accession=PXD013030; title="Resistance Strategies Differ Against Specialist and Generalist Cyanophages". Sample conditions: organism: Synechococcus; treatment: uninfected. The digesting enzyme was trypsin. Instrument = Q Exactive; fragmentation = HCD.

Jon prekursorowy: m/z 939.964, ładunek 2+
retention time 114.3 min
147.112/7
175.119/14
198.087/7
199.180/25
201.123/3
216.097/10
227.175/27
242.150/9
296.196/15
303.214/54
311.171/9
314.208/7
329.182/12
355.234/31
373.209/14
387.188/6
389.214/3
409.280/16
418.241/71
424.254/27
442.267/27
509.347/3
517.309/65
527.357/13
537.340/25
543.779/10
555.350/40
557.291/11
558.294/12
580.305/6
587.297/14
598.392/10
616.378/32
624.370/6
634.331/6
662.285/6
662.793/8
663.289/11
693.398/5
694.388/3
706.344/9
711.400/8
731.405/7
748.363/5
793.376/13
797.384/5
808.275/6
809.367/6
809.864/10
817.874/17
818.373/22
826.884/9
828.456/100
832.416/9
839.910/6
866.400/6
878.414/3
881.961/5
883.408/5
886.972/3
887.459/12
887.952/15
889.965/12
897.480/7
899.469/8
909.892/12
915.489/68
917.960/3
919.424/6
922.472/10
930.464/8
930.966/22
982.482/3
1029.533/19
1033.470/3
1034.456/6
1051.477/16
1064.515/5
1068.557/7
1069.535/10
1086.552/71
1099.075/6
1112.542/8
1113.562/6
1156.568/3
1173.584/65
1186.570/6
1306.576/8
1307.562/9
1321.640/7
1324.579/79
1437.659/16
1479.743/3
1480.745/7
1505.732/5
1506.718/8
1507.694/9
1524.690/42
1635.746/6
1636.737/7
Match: LLQSLC(+47.98)SGNSPDVVDRK
Probability: 90%
Next best: n/a
Modified residues: trioxidation on C6
Share of listed intensity explained: 74%
Backbone bonds with an ion: 15 of 16
Observed mass: 1877.913 Da
Order not shown by the fragments: none
Identified fragments: y_7 at 828.46, y_12 at 1324.58, y_3 at 418.24, y_10 at 1086.55, y_8 at 915.49, y_4 at 517.31, y_11 at 1173.58, y_2 at 303.21, y_14 at 1524.69, b_5 at 555.35, y_5 at 616.38, b_3 at 355.23, b_4-H2O at 424.25, b_2 at 227.18, b_4 at 442.27, b_5-H2O at 537.34, a_2 at 199.18, parent-H2O++ at 930.97, y_15-NH3++ at 818.37, y_9 at 1029.53, y_15-H2O++ at 817.87, y_13 at 1437.66, b_10 at 1051.48, y_11++ at 587.30, b_7 at 793.38, a_5 at 527.36, int(LQS) at 329.18, y_12++ isotope at 663.29, y_10-NH3 at 1069.54, int(QS) at 216.10, y_10++ at 543.78, b_6 at 706.34, y_15++ at 826.88, int(LQS-H2O) at 311.17, int(LQ) at 242.15, y_12-NH3 at 1307.56, y_12++ at 662.79, y_12-H2O at 1306.58, int(QS-H2O) at 198.09, y_8-H2O at 897.48, y_1 at 147.11, y_6 at 731.41, y_11-NH3 at 1156.57, int(SL) at 201.12, b_10-H2O at 1033.47